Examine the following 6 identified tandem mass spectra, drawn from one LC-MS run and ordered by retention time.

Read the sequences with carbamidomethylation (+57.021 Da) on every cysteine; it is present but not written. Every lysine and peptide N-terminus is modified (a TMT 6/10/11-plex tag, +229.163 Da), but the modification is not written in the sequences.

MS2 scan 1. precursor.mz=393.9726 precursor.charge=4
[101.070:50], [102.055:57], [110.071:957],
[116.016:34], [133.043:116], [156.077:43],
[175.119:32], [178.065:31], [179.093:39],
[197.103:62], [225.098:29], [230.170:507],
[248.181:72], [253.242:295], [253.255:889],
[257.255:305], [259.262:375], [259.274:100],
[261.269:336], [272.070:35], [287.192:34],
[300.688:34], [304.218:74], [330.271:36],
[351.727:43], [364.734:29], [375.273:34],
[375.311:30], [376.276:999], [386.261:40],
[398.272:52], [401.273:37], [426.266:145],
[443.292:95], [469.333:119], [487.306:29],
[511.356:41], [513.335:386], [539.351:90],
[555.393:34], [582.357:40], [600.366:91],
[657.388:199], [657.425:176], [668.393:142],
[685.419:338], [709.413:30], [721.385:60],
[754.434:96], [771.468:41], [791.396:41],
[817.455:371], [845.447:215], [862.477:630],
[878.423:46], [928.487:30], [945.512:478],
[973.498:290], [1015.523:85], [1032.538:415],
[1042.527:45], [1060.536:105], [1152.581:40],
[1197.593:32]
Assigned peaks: y1 +K (376.28); y2 +H (513.34); y3 +S (600.37); y3^2 (300.69); b1 +G (287.19); b2 +R (443.29); b4 +IE (685.42); b5 +C (845.45); b6 +Q (973.50); b7 +S (1060.54); b8 +H (1197.59); y3-H2O (582.36); b2-NH3 (426.27); b3-NH3 (539.35); b4-NH3 (668.39); b7-H2O (1042.53); a4 (657.43); a5 (817.46); a6 (945.51); a7 (1032.54); imm Q (101.07); imm E (102.06); imm H (110.07); imm C(cam) (133.04); tag ion (230.17)
Possible peptides:
  GRIECQSHK [99%]
Elemental formula: C60[13C]8H115N19[15N]2O19S
Neutral mass: 1571.861 Da

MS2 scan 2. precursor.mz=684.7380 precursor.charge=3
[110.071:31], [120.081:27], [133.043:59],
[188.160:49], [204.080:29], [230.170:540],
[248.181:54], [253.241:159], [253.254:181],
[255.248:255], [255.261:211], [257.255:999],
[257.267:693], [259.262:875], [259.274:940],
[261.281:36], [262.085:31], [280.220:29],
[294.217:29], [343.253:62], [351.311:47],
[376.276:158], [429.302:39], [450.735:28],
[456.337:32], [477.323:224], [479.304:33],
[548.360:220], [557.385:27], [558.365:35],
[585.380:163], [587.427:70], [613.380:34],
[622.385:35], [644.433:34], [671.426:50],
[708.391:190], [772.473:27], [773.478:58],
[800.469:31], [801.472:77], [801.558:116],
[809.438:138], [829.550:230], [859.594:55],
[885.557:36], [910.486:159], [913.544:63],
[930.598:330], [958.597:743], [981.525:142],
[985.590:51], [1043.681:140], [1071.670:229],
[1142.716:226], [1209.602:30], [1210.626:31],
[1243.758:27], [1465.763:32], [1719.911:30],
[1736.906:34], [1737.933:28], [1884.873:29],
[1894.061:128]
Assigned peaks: y1 +K (376.28); y2 +T (477.32); y3 +A (548.36); y4 +C (708.39); y5 +T (809.44); y6 +T (910.49); y7 +A (981.53); y11 (1465.76); b1 +K (587.43); b1^2 (294.22); b3 +LE (829.55); b4 +E (958.60); b6 +IA (1142.72); b7 +T (1243.76); b7^2 (622.39); b7-H2O^2 (613.38); a3 (801.56); a4 (930.60); imm C(cam) (133.04); tag ion (230.17)
Possible peptides:
  KLEEIATTCATK [99%]
Elemental formula: C81[13C]12H161N18[15N]3O27S
Neutral mass: 2051.192 Da

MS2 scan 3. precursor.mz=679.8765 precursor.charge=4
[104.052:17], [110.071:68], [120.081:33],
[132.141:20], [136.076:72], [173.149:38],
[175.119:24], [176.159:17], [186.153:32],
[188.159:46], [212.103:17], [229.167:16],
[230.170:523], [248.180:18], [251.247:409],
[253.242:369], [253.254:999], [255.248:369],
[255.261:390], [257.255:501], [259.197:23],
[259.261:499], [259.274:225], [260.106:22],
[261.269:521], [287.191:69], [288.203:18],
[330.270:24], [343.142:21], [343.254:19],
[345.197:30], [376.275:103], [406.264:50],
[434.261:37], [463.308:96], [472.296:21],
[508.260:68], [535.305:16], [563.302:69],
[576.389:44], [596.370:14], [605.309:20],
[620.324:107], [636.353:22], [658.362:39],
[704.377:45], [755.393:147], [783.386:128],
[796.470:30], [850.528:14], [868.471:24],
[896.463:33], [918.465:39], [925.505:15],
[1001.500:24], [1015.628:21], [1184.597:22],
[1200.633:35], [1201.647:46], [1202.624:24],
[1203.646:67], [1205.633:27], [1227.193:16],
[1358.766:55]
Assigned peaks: y1 +R (175.12); y2 +L (288.20); y8 (658.36); b1 +D (345.20); b2 +Y (508.26); b3 +P (605.31); b4 +V (704.38); imm H (110.07); imm Y (136.08); tag ion (230.17)
Possible peptides:
  DYPVVDHKYDAVVVGAGGAGLR [90%]
Elemental formula: C117[13C]8H196N30[15N]2O35
Neutral mass: 2715.477 Da
Probably co-isolated: GFEGYLSK [z=2] - y1 (376.28); b2 (434.26); y2 (463.31); b3 (563.30); y3 (576.39); b4 (620.32); b5 (783.39); y5 (796.47)

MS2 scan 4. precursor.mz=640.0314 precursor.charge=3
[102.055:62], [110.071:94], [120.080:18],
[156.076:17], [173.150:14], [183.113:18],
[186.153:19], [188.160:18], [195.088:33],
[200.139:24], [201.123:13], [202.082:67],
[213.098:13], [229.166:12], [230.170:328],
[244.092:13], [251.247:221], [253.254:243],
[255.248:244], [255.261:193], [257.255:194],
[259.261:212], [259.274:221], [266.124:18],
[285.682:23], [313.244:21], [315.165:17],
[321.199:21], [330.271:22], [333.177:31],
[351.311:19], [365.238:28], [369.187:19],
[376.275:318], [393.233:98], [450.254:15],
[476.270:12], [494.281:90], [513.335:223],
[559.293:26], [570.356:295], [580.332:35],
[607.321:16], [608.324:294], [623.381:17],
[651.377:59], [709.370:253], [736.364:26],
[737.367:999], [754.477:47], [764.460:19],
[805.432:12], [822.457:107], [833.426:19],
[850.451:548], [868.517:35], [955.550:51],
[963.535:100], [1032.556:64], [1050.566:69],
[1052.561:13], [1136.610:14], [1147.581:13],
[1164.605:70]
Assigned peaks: y1 +K (376.28); y2 +H (513.34); y3 +G (570.36); y3^2 (285.68); y4^2 +A (321.20); y5 +I (754.48); y6 +N (868.52); y7 +S (955.55); b1 +Y (393.23); b2 +T (494.28); b3 +N (608.32); b4 +E (737.37); b5 +L (850.45); b6 +I (963.54); b7 +S (1050.57); b8 +N (1164.61); y4-H2O (623.38); b2-H2O (476.27); b5-NH3 (833.43); b7-H2O (1032.56); b8-NH3 (1147.58); a1 (365.24); a3 (580.33); a4 (709.37); a5 (822.46); a8 (1136.61); int IS-H2O (183.11); int GH (195.09); int IS (201.12); int SN (202.08); int NE (244.09); int AGH (266.12); int ISN (315.17); imm E (102.06); imm H (110.07); tag ion (230.17)
Possible peptides:
  YTNELISNIAGHK [99%]
Elemental formula: C80[13C]8H142N20[15N]2O25
Neutral mass: 1917.072 Da

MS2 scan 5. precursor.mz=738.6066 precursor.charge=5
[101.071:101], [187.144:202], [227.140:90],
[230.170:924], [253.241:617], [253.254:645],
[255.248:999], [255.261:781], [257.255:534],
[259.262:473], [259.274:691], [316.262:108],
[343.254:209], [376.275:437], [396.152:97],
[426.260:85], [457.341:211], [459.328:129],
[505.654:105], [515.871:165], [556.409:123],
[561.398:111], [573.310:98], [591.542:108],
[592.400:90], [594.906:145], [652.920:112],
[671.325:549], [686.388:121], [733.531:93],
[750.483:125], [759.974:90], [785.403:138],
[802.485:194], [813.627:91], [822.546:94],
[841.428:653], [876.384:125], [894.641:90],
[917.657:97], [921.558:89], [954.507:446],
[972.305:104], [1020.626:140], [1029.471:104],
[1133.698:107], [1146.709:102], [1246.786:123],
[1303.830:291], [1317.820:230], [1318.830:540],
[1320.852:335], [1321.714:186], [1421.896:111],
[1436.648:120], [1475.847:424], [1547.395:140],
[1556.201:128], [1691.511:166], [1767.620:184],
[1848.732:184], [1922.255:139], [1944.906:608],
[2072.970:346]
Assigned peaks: y1 +K (376.28); y2 +K (733.53); y4 +AI (917.66); y4^2 (459.33); y5^2 +L (515.87); y7^2 +SA (594.91); y8 +D (1303.83); b3 +YYD (671.33); b5 +LG (841.43); b6 +L (954.51); b14 (1944.91); b15 +Q (2072.97); y10-H2O^2 (750.48); y13-H2O^2 (921.56); imm Q (101.07); tag ion (230.17)
Possible peptides:
  YYDLGLPYRDQTDDQVTIDSALAIKK [90%]
Elemental formula: C158[13C]12H269N36[15N]3O51
Neutral mass: 3687.997 Da

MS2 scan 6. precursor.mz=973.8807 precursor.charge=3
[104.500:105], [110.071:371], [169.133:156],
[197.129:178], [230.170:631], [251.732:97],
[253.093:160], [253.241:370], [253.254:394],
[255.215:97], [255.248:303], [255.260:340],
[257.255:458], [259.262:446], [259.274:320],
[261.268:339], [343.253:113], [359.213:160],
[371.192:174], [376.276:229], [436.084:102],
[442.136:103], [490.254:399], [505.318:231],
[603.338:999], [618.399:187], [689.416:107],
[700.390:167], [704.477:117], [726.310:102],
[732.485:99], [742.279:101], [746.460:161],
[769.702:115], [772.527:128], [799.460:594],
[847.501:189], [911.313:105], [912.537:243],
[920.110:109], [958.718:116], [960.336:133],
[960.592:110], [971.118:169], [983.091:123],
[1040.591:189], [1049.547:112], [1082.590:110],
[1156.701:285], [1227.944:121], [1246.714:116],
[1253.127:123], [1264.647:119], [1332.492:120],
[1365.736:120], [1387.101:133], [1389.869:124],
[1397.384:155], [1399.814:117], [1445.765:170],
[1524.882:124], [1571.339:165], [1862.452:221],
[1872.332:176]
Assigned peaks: y1 +K (376.28); y2 +E (505.32); y3 +I (618.40); y4 +Q (746.46); y5 +T (847.50); y6 +I (960.59); y8 +PV (1156.70); y10 +DQ (1399.81); b1 +E (359.21); b2 +M (490.25); b3 +I (603.34); b4 +P (700.39); b5 +V (799.46); b6 +I (912.54); b7 +Q (1040.59); int IQE (371.19); imm H (110.07); tag ion (230.17)
Possible peptides:
  EMIPVIQEITHDQPVITQIEK [99%]
Elemental formula: C125[13C]8H221N29[15N]2O39S
Neutral mass: 2918.620 Da

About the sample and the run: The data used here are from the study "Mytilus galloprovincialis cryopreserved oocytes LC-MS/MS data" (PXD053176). The sample comes from Mytilus galloprovincialis. Sample details: material: oocytes; multiplexed conditions: seawater control, DMSO 1.5 M, ethylene glycol 1.5 M, each cryoprotectant with flash freezing or monitored slow freezing; fraction: 5. The proteins underwent trypsin digestion. Instrument used: LTQ Orbitrap Elite.